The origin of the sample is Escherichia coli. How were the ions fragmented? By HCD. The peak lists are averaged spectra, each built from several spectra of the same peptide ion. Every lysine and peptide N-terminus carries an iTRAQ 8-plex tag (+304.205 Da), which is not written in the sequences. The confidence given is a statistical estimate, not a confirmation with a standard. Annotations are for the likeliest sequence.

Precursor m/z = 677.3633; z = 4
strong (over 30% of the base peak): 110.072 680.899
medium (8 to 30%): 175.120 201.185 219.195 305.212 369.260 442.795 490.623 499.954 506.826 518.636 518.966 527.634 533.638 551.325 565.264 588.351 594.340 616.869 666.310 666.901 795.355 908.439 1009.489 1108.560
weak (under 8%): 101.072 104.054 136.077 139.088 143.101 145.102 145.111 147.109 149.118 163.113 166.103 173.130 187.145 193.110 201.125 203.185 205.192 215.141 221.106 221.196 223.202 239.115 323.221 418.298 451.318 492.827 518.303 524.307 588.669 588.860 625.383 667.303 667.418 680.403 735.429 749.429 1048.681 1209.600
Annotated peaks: {"y1": 175.120, "y5": 565.264, "y6": 666.310, "y7": 795.355, "y8": 908.439, "y9": 1009.489, "y10": 1108.560, "y11": 1209.600, "b1 2+": 369.260, "b2 2+": 442.795, "b3 2+": 506.826, "b4 2+": 588.351, "b5 2+": 616.869, "b6 2+": 680.899, "b7 2+": 749.429, "b7 3+": 499.954, "b8 3+": 533.638, "TV-CO internal": 173.130, "TL-CO internal": 187.145, "TV internal": 201.125, "TL internal": 215.141, "HT-H2O internal": 221.106, "HT internal": 239.115, "immonium Q": 101.072, "immonium M": 104.054, "immonium H": 110.072, "immonium Y": 136.077, "whole tag": 305.212, "b4 2+ M+1": 588.860, "y6 M+1": 667.303}
Peptide: KFQYGQHTVTLETGMMAR
How sure: firm, 99%
PTMs: only the fixed ones
Taxon: Escherichia coli